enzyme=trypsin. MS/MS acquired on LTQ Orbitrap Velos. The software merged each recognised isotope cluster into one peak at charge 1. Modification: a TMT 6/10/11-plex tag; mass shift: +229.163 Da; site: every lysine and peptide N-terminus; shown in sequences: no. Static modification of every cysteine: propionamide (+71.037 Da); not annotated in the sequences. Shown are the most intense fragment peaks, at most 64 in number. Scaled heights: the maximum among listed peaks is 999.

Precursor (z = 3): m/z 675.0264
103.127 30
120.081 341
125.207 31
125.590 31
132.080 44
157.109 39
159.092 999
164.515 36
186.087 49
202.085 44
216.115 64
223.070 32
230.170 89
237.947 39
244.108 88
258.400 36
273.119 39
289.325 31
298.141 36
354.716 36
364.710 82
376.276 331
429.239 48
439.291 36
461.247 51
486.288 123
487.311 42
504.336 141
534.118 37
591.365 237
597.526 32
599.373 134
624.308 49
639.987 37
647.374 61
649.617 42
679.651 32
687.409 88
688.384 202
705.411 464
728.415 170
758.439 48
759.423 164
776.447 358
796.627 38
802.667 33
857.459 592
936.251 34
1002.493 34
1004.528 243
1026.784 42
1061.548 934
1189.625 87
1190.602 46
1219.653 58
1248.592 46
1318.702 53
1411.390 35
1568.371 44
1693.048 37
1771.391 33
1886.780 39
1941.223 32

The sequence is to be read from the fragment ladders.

With m/z 675.0264 and charge 3+, the precursor has a neutral mass of 2022.057 Da.

The y series is read from the C-terminus and starts from water plus a proton (19.018):
y1 376.276: +357.258 = K(+229.16)
y2 504.336: +128.060 = Q
y3 591.365: +87.029 = S
y4 705.411: +114.046 = N
y5 776.447: +71.036 = A
Last y ion to whole peptide (MH+): 1246.62 = an unread stretch

b series | from N-terminus | start H+ (1.007):
b2 486.288: +485.281 = a gap consistent with Q + Q, after taking off the terminal +229.16
b3 599.373: +113.085 = L/I
b4 728.415: +129.042 = E
b5 857.459: +129.044 = E
b6 1004.528: +147.069 = F
b7 1061.548: +57.020 = G

Joining the ladders at b 1061.548 and y 776.447: 186.08 = W

Putting the steps together: <485.281>LEEFGWANSQK. This is not a full sequence. Read L as L or I.

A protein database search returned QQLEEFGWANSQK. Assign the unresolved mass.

485.281 = [+229.1629]-QQ (calculated 485.280)
Whole peptide: calculated 2022.058 Da, measured 2022.057.

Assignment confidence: confident, 99%
Fragment ions:
y1 +K	376.276
y2 +Q	504.336
y3 +S	591.365
y4 +N	705.411
y5 +A	776.447
b2 +QQ	486.288
b3 +L	599.373
b4 +E	728.415
b5 +E	857.459
b6 +F	1004.528
b7 +G	1061.548
y2-NH3	487.311
y4-NH3	688.384
y5-H2O	758.439
y5-NH3	759.423
internal AN	186.087
internal GW-CO	216.115
internal GW	244.108
internal ANS	273.119
immonium F	120.081
immonium W	159.092
tag ion	230.170